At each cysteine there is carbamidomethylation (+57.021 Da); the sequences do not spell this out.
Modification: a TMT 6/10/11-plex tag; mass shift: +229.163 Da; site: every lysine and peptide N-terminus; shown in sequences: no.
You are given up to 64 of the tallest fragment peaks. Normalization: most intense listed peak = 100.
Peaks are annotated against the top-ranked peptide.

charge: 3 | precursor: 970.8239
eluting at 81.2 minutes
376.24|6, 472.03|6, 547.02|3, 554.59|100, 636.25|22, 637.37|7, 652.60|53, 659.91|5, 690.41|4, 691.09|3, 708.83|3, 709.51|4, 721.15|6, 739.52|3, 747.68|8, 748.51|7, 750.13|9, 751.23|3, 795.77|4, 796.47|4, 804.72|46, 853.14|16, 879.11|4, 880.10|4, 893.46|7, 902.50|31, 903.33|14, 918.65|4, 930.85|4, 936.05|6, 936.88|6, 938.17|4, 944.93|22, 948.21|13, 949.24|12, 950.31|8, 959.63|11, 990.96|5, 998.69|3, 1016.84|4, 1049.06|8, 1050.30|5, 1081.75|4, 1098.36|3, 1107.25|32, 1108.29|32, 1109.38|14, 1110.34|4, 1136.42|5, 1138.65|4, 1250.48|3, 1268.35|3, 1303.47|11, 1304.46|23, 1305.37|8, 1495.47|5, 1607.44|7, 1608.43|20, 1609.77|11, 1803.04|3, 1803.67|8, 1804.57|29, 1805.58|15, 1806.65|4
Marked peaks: y3 +PYK = 636.25 | y4 +N = 750.13 | y7 +PME = 1107.25 | y7^2 = 554.59 | y9 +PV = 1303.47 | y9^2 = 652.60 | y10^2 +L = 708.83 | b4 = 721.15 | b6 +QV = 948.21 | b8 +TS = 1136.42 | b9 +N = 1250.48 | b11^2 +ED = 747.68 | b12 +L = 1607.44 | b12^2 = 804.72 | b13^2 +P = 853.14 | b14 +V = 1803.67 | b14^2 = 902.50 | a8 = 1108.29 | y3 M+1 = 637.37 | y4 M+1 = 751.23
Peptide: SQFEQVTSNEDLPVPMENPYK, probability 0.99
Mods: only the fixed ones; Elemental formula: C123[13C]8H202N28[15N]2O42S; Precursor mass error: -0.8 ppm; Precursor neutral mass: 2909.450 Da; Residues whose order the peaks leave open: S1-E4, Q5-V6, T7-S8, E10-D11, P15-E17, P19-K21

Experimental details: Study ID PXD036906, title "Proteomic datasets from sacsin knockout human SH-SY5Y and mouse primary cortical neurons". Species: Mus musculus. Enzyme used for proteolysis: trypsin. Tandem mass spectra were obtained by CID. Fragments were measured at unit resolution, so match them within 0.5 m/z.